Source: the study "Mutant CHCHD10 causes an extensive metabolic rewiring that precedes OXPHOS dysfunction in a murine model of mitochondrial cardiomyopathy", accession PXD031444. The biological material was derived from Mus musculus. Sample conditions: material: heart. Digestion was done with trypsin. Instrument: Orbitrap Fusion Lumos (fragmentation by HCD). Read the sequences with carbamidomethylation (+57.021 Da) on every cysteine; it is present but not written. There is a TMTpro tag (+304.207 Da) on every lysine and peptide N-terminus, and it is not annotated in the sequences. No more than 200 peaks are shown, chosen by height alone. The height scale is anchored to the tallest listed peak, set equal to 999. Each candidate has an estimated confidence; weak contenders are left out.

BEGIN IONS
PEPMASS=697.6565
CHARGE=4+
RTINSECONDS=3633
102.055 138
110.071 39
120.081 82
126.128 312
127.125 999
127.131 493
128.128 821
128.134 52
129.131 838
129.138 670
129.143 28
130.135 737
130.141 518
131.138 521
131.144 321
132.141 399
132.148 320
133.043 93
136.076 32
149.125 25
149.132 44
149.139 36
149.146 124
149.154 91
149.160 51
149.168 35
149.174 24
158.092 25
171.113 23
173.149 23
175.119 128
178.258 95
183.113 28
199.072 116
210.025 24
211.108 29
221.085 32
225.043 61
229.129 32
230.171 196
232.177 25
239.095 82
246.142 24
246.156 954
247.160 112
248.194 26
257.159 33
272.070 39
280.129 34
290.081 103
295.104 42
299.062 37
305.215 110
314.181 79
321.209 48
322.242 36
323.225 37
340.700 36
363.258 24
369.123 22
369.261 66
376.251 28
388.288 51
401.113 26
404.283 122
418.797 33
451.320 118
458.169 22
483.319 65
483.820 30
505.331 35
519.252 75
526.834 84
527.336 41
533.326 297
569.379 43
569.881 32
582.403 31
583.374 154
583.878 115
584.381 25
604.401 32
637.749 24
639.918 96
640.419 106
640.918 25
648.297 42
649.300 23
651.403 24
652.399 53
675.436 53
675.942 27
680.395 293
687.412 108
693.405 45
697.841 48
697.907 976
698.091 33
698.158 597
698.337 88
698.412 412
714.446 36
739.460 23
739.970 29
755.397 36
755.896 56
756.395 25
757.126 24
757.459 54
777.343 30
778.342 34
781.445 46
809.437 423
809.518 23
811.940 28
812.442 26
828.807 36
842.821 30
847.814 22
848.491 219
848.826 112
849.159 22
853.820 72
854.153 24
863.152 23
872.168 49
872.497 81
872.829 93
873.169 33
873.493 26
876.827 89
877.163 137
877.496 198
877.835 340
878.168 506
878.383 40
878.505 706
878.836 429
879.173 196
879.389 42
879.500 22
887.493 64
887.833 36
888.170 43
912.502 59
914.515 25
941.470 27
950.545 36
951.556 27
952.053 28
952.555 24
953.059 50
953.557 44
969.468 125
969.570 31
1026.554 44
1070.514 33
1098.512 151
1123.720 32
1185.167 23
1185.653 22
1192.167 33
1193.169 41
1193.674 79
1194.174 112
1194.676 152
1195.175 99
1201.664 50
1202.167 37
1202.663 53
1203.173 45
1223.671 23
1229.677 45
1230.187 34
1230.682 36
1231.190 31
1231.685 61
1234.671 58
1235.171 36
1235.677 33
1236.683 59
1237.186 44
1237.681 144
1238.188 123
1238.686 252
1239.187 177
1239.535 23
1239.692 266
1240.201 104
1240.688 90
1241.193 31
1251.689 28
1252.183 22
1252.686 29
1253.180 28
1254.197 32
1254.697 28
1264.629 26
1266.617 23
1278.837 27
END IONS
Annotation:
102.055	imm(E)
126.128	tag reporter
127.125	tag reporter
127.131	tag reporter
128.128	tag reporter
128.134	tag reporter
129.131	tag reporter
129.138	tag reporter
129.143	tag reporter
130.135	tag reporter
130.141	tag reporter
131.138	tag reporter
131.144	tag reporter
132.141	tag reporter
132.148	tag reporter
158.092	y1-NH3
175.119	y1
229.129	y2-NH3
246.156	y2
247.160	y2 M+1
305.215	intact tag
369.261	b1++
418.797	b2++
483.319	b3++
483.820	b3++ M+1
519.252	y5
526.834	b4++
527.336	b4++ M+1
583.374	b5++
583.878	b5++ M+1
584.381	b5++ M+2
639.918	b6++
640.419	b6++ M+1
640.918	b6++ M+2
648.297	y6
649.300	y6 M+1
675.436	b7++
675.942	b7++ M+1
693.405	p-NH3++++
739.460	b8++
755.397	y11++
755.896	y11++ M+1
756.395	y11++ M+2
757.126	b12+++
757.459	b12+++ M+1
777.343	y7
811.940	y12++
812.442	y12++ M+1
878.383	y8
1278.837	b6
Peptide call: KVESLIAQKTEESADAR - almost certain
Mods: only the fixed ones
Elemental formula: C102[13C]21H210N26[15N]6O39
Share of listed intensity explained: 43%
Cleavages seen: 14 of 16
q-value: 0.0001
Protein match: Laminin subunit beta-1 (Lamb1, P02469)
Observed mass: 2786.597 Da